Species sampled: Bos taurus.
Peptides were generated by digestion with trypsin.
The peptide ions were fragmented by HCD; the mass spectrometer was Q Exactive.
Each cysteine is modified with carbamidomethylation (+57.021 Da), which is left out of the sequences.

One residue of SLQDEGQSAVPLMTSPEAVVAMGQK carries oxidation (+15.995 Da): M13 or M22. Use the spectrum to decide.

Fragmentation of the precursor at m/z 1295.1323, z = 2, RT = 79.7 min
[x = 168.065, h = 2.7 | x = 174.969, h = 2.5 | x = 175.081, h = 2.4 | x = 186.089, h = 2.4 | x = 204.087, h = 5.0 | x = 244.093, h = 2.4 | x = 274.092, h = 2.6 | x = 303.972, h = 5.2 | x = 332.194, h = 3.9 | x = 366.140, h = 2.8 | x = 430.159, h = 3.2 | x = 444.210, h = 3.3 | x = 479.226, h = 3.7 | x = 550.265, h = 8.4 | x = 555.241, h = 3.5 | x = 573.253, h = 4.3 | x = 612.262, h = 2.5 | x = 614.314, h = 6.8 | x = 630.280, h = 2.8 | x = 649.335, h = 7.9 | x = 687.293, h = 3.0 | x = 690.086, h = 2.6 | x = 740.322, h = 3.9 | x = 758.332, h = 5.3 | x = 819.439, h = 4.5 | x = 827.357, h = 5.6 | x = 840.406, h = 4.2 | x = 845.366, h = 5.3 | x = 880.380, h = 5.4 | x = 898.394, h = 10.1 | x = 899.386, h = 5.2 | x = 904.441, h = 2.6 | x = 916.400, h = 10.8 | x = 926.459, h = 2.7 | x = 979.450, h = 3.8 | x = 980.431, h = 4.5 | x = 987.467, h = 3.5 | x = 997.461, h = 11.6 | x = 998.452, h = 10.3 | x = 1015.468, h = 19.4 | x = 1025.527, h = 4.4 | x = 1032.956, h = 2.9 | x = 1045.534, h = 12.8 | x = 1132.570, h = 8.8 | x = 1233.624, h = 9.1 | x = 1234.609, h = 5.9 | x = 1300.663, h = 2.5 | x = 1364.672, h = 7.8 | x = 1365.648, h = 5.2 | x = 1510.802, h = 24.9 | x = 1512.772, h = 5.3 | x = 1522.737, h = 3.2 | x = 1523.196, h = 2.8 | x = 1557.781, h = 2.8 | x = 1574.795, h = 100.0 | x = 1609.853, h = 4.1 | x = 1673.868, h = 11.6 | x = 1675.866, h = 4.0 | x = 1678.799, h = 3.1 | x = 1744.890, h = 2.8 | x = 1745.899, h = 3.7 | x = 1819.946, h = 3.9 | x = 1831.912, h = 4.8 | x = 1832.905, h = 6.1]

site: M22 | peptide: SLQDEGQSAVPLMTSPEAVVAM[Oxidation]GQK. M22 accounts for y10 at 1045.534, y11 at 1132.570 and y12 at 1233.624, which M13 cannot do.

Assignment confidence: 99%
Peak labels: {"186.089": "GQ internal", "244.093": "QD internal", "332.194": "y3", "430.159": "QDEG internal", "444.210": "b4", "479.226": "y4", "550.265": "y5", "555.241": "b5-H2O", "573.253": "b5", "612.262": "b6-H2O", "630.280": "b6", "649.335": "y6", "740.322": "b7-H2O", "758.332": "b7", "819.439": "y8", "827.357": "b8-H2O", "845.366": "b8", "898.394": "b9-H2O", "899.386": "b9-NH3", "916.400": "b9", "997.461": "b10-H2O", "998.452": "b10-NH3", "1015.468": "b10", "1045.534": "y10", "1132.570": "y11", "1233.624": "y12", "1300.663": "y13-CH4SO", "1364.672": "y13", "1510.802": "y15-CH4SO", "1557.781": "y15-NH3", "1574.795": "y15", "1673.868": "y16", "1744.890": "y17", "1745.899": "y17 isotope", "1831.912": "y18", "1832.905": "y18 isotope"}